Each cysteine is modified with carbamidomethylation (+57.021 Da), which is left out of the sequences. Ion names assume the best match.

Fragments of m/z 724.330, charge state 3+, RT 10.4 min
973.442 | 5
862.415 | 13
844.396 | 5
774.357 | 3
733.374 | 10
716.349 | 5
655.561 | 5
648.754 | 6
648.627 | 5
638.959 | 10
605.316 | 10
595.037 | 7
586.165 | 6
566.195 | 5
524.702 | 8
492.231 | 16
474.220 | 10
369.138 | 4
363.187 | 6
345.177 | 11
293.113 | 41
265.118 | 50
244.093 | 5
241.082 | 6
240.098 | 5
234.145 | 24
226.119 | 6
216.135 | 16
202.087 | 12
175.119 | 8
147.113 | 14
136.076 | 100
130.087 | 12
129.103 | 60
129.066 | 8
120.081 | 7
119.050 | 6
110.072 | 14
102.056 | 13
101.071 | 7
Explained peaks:
147.113: y1 +K
234.145: y2 +S
363.187: y3 +E
492.231: y4 +E
605.316: y5 +I
733.374: y6 +Q
862.415: y7 +E
293.113: b2 +YE
129.103: y1-H2O
130.087: y1-NH3
216.135: y2-H2O
345.177: y3-H2O
474.220: y4-H2O
716.349: y6-NH3
973.442: y8-NH3
265.118: a2
244.093: internal EN
101.071: imm Q
102.056: imm E
136.076: imm Y
Ranking: {"YEVSKSENENQEQIEESK with an M+1 precursor": "70%", "YEVSKSEN(+0.98)ENQEQIEESK": "10%", "YEVSKSENEN(+0.98)QEQIEESK": "10%"}
Organism: Homo sapiens

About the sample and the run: Sampled organism(s): Homo sapiens. Experimental condition: material: primary fibroblasts; treatment: interleukin 1-beta; extract: cytoplasmic fraction; method: Q Exactive, data-dependent, label-free. The protease here was trypsin. Fragmentation technique: HCD.